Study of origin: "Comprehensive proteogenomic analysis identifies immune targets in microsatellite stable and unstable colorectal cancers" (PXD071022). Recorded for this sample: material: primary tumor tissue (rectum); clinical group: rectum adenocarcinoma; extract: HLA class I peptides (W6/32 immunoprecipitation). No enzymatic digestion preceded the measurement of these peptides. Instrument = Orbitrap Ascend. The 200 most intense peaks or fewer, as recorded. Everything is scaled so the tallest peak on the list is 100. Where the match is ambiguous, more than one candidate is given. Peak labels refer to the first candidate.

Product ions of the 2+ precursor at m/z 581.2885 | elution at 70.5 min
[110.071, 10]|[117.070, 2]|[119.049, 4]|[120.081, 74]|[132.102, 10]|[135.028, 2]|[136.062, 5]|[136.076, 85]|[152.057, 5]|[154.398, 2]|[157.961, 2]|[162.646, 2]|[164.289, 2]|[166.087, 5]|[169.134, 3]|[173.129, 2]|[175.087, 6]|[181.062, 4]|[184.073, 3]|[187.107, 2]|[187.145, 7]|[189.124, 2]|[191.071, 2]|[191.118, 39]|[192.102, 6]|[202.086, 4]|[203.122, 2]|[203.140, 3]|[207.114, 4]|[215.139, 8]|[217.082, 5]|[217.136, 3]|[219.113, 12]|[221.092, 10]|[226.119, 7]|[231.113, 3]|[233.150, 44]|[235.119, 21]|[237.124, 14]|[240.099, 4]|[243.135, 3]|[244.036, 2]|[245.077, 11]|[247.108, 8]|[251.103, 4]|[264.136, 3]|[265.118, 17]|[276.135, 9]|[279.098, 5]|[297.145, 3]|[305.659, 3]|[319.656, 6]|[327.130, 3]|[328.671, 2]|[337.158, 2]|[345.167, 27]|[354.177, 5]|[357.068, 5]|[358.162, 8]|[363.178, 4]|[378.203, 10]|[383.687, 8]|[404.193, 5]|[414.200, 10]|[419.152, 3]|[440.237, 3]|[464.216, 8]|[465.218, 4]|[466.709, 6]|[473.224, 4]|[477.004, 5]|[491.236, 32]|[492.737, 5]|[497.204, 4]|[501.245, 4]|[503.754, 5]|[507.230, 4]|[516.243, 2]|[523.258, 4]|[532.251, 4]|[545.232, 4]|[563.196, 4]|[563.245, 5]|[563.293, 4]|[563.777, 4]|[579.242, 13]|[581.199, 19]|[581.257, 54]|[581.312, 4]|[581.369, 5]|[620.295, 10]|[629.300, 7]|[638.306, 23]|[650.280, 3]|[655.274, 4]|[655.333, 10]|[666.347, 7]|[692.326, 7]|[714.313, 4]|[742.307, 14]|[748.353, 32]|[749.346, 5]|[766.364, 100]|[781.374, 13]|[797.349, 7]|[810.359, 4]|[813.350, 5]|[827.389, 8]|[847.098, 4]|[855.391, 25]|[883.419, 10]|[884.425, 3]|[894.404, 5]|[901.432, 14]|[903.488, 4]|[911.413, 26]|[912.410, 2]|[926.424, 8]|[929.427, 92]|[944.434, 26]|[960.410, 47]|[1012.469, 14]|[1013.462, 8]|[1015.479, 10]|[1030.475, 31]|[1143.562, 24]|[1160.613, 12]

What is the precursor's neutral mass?
1160.562 Da, where the mass equals 2 times (m/z − 1.00728).

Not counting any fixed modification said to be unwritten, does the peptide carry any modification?
None.

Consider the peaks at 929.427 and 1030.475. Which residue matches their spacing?
A residue mass of 101.048, that of threonine (T), matches the observed gap of 101.048.

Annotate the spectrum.
766.364 → b6
929.427 → b7
136.076 → imm. Y
120.081 → imm. F
233.150 → y2
748.353 → b6-H2O
491.236 → b4
1030.475 → b8
345.167 → b3-H2O
911.413 → b7-H2O
638.306 → b5
235.119 → b2
265.118 → int(YT)
1012.469 → b8-H2O
901.432 → a7
237.124 → int(YT-CO)
620.295 → b5-H2O
378.203 → y3-H2O
110.071 → imm. H
132.102 → y1
276.135 → int(QF)
383.687 → b6++
215.139 → y2-H2O
247.108 → int(YT-H2O)
226.119 → int(PQ)
319.656 → b5++
404.193 → int(QQF)
354.177 → int(PQQ)
532.251 → int(QQFQ)
363.178 → b3
501.245 → int(PQQF)
473.224 → b4-H2O
507.230 → b8-NH3++
912.410 → b7-H2O M+1

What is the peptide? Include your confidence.
HPQQFQYTL, probability 99%

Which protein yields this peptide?
Phytanoyl-CoA dioxygenase, peroxisomal (PHYH, O14832), residues 40 to 48.

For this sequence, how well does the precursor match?
Since the calculated m/z is 581.2880, the error works out to +0.9 ppm.